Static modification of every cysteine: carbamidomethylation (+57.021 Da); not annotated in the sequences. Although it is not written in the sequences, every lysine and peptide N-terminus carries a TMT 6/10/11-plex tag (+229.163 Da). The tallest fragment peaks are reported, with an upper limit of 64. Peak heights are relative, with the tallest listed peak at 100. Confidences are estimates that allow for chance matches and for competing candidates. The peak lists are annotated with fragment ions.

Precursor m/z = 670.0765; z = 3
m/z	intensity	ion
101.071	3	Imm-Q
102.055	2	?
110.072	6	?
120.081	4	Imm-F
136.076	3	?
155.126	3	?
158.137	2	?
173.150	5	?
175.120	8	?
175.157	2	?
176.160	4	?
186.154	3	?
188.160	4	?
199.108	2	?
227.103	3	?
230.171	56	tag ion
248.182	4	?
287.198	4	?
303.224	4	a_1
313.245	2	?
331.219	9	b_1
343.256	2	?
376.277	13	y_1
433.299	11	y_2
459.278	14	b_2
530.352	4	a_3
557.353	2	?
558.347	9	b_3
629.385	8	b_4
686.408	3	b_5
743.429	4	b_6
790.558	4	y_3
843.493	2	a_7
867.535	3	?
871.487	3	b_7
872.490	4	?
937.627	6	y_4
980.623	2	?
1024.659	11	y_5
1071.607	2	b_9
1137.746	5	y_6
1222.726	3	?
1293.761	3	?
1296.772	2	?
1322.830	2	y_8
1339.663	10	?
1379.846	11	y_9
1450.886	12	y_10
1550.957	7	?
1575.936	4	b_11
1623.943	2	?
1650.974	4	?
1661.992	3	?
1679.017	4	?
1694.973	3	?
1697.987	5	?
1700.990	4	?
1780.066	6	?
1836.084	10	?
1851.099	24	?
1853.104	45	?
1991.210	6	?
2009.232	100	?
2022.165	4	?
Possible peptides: {"TQVAGGQLSFKGK": "99%"}
Modified residues: only the fixed ones
Calculated monoisotopic mass: 2007.2085 Da
Precursor mass error: -0.4 ppm
Share of listed intensity explained: 39%
Cleavages seen: 12 of 12
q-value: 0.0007
Precursor neutral mass: 2007.208 Da
Order not fixed by the main ion series: none

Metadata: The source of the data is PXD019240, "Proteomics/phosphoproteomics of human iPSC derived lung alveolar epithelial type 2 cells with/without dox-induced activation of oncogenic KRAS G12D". Sampled organism(s): Homo sapiens. Sample details: strain: iPSC line with NKX2-1 GFP and SFTPC tdTomato reporters; material: iPSC-derived alveolar epithelial type 2 cells; genotype: doxycycline-inducible KRAS G12D in AAVS1; extract: whole proteome; tmt mix: doxycycline vs vehicle. The peptides result from digestion with trypsin. The experiment used Q Exactive HF-X as its mass spectrometer. The software merged each recognised isotope cluster into one peak at charge 1.